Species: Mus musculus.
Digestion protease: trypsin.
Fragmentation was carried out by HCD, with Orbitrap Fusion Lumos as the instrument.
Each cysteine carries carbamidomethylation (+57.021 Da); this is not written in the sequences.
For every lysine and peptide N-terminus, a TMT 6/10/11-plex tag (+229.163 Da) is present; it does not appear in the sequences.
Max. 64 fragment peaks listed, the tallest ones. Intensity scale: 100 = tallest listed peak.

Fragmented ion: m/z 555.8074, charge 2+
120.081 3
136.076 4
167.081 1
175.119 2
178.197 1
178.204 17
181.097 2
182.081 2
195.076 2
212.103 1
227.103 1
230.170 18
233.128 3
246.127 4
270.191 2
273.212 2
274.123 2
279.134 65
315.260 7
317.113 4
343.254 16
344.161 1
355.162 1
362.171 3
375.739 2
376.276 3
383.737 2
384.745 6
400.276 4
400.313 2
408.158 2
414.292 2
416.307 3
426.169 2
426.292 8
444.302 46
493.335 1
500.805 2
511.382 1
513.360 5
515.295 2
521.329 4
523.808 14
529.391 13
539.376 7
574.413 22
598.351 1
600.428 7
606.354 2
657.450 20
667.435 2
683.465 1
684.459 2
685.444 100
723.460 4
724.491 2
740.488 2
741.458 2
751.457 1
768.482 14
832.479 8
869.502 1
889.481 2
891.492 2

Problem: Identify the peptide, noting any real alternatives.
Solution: LTLQM(ox)PY (probable, 95%)

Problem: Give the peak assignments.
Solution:
b4: 685.444
y2: 279.134
b2: 444.302
a4: 657.450
tag ion: 230.170
b1: 343.254
b5-64: 768.482
parent-64^2: 523.808
a3: 529.391
b2-18: 426.292
b5: 832.479
b3-18: 539.376
a1: 315.260
Y immonium: 136.076
y3-64: 362.171
a2: 416.307
b4-18: 667.435
y3-18: 408.158
y1: 182.081
y3: 426.169

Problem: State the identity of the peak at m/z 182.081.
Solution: The peak at m/z 182.081 is the ion y1, which here means the last residue (Y), charge 1+.